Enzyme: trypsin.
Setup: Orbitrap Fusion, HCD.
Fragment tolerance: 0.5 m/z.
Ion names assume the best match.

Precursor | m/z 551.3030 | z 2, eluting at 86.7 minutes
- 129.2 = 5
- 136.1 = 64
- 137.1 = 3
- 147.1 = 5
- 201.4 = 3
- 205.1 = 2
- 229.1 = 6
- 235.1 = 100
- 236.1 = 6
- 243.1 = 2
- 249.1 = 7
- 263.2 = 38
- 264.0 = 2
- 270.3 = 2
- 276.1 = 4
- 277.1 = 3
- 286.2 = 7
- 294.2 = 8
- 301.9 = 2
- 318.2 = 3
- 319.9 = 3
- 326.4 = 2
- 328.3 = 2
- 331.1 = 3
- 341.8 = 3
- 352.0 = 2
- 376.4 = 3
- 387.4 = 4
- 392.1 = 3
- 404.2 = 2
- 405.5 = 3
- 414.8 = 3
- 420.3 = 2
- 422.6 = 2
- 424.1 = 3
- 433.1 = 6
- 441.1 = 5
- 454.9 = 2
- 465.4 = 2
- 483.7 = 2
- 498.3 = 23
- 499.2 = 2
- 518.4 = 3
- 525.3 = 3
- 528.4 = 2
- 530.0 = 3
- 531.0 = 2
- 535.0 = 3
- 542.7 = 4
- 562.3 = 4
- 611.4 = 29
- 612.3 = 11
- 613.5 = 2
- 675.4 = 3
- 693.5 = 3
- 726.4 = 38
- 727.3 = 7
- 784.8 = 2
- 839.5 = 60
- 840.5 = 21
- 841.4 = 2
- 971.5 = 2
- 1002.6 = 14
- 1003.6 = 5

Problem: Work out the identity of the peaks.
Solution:
- y1 +K, 147.1
- y2 +F, 294.2
- y4 +GF, 498.3
- y5 +L, 611.4
- y6 +D, 726.4
- y7 +I, 839.5
- y8 +Y, 1002.6
- b2 +VY, 263.2
- b3 +I, 376.4
- y1-H2O, 129.2
- y2-H2O, 276.1
- a2, 235.1
- imm. Y, 136.1
- y4 isotope, 499.2
- y5 isotope, 612.3
- y6 isotope, 727.3
- y7 isotope, 840.5
- y8 isotope, 1003.6

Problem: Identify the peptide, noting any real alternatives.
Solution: VYIDLGFFK (prob. 99%)

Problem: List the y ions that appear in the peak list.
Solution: y1, y2, y4, y5, y6, y7 and y8.

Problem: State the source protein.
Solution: Zinc metallopeptidase (KEC54_23785, A0A1P8QPA7), residues 150 to 158; number of other genes with the same peptide: 1.